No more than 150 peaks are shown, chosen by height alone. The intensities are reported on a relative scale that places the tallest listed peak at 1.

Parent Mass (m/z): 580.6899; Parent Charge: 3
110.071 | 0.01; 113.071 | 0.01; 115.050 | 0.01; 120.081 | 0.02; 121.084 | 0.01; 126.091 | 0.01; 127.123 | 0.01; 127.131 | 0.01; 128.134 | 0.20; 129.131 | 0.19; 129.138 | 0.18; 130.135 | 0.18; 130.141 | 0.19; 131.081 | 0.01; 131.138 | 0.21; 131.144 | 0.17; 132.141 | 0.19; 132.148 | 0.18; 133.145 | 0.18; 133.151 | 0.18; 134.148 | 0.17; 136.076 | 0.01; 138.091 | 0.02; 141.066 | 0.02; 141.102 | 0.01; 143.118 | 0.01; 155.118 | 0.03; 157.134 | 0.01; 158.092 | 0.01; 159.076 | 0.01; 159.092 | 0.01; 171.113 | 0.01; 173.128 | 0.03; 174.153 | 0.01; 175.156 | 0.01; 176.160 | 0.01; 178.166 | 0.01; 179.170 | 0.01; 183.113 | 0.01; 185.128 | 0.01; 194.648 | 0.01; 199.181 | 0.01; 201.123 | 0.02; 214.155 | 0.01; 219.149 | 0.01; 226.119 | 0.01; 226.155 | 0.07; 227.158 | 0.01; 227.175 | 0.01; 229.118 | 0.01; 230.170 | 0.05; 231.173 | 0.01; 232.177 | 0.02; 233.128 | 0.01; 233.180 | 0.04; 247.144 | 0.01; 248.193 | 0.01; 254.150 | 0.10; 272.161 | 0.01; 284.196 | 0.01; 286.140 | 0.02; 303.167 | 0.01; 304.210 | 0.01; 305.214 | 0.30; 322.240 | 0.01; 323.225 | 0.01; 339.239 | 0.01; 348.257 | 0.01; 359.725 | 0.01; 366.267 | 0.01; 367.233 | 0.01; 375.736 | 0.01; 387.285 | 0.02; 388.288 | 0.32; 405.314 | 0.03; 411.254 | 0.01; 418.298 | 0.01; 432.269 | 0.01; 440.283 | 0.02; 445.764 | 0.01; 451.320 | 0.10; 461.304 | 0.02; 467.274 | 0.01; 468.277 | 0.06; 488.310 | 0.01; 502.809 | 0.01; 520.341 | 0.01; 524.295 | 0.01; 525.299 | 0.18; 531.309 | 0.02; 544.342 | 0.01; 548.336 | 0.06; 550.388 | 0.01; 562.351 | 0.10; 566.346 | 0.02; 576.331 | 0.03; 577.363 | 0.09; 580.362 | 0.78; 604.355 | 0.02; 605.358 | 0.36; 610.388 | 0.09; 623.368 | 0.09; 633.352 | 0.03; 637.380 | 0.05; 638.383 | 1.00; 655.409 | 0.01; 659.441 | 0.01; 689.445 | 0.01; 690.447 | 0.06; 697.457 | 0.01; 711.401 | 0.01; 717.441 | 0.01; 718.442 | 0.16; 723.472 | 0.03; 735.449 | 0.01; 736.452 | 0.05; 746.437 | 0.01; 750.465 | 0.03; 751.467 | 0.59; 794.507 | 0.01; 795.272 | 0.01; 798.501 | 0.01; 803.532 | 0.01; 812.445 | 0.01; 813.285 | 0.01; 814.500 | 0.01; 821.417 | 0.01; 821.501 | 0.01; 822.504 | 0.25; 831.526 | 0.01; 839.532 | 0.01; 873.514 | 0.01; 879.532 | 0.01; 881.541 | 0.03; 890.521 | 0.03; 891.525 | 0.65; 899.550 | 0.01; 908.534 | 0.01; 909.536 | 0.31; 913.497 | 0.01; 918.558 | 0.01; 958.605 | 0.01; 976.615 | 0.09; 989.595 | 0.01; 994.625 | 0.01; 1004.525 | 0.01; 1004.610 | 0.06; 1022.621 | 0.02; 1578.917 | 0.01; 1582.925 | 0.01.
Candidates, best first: no peptide assigned
Observed mass: 1739.048 Da

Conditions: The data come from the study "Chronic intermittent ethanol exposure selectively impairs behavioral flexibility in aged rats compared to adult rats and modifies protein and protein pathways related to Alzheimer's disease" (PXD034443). The sample under study is from Rattus norvegicus. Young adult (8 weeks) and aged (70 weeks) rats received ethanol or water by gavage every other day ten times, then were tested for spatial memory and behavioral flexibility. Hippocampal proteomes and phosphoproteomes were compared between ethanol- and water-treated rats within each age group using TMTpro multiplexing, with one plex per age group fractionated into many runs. Sample conditions: material: hippocampus; time: aged (70 weeks old at start); tmt mix: ethanol gavage and water gavage rats; fraction: 1. Cleaved with trypsin. Run on Q Exactive HF.